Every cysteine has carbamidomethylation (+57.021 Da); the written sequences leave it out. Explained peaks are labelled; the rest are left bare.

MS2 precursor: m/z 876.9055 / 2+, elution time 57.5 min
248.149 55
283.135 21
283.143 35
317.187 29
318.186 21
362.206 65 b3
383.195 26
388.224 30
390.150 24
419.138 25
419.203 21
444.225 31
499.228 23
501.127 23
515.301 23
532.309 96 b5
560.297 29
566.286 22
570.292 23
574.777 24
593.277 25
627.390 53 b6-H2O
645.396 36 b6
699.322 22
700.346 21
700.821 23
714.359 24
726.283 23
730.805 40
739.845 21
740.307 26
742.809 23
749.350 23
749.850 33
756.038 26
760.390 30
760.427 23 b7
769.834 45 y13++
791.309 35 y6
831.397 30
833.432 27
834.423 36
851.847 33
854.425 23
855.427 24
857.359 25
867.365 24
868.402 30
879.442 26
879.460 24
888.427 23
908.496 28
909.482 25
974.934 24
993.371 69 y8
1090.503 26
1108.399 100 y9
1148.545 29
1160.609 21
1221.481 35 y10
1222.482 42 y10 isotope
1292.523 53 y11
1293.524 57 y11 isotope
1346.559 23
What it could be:
  TLFVAIDSDDEENER - high, 99%
Modified residues: none
Chemical formula: C73H113N19O31
Monoisotopic mass: 1751.7850 Da
Precursor error: +6.5 ppm
Order not shown by the fragments: T1-L2, S8-D9, D10-R15

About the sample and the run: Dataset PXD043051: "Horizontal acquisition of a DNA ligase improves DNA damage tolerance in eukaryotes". Sample species: Adineta vaga. Experimental condition: material: whole animal soluble protein extract. Protein cleavage by trypsin. Spectra from timsTOF Pro.